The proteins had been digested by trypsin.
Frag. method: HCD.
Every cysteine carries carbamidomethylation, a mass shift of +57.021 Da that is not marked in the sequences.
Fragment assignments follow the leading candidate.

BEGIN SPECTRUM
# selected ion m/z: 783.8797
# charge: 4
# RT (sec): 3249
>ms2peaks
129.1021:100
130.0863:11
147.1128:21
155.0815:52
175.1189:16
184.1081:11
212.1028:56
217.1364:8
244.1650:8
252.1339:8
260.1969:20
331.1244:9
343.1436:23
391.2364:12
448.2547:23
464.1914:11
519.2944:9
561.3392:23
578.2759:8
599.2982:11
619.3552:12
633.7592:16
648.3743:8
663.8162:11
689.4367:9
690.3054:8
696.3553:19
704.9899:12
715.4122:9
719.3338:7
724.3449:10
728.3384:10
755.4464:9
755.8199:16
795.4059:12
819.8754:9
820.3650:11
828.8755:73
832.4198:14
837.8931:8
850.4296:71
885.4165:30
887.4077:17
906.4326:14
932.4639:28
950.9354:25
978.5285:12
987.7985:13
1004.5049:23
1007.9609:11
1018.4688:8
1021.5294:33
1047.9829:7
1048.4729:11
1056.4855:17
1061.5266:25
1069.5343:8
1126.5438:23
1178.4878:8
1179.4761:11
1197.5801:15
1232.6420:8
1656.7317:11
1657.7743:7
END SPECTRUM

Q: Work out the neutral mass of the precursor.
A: That works out to 3131.490 Da: (m/z − 1.00728) × 4.

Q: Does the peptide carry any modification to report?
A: Yes. Reportable: carbamylation on the N-terminus.

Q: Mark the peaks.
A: {"147.1128": "y1 +K", "260.1969": "y2 +L", "391.2364": "y3 +M", "519.2944": "y4 +Q", "795.4059": "y6 +FE", "932.4639": "y7 +H", "1126.5438": "y9 +GH", "1197.5801": "y10 +A", "599.2982": "y10^2+", "663.8162": "y11^2+ +E", "728.3384": "y12^2+ +E", "1656.7317": "y14 +SN", "828.8755": "y14^2+", "885.4165": "y15^2+ +L", "950.9354": "y16^2+ +M", "1007.9609": "y17^2+ +N", "1056.4855": "y18^2+ +P", "987.7985": "y27^3+", "619.3552": "b6", "1021.5294": "b10", "129.1021": "y1-H2O", "130.0863": "y1-NH3", "719.3338": "y12-H2O^2+", "819.8754": "y14-H2O^2+", "820.3650": "y14-NH3^2+", "252.1339": "b2-NH3", "155.0815": "b3-NH3^2+", "715.4122": "b7-NH3", "1004.5049": "b10-NH3", "184.1081": "internal PN-CO", "212.1028": "internal PN", "331.1244": "internal SNE", "343.1436": "internal PNM", "448.2547": "internal PGPPV", "561.3392": "internal PGPPVL"}

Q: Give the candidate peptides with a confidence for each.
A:
1. [Carbamyl]-KPGPPVLSSDPNMLSNEEAGHHFEQMLK	0.99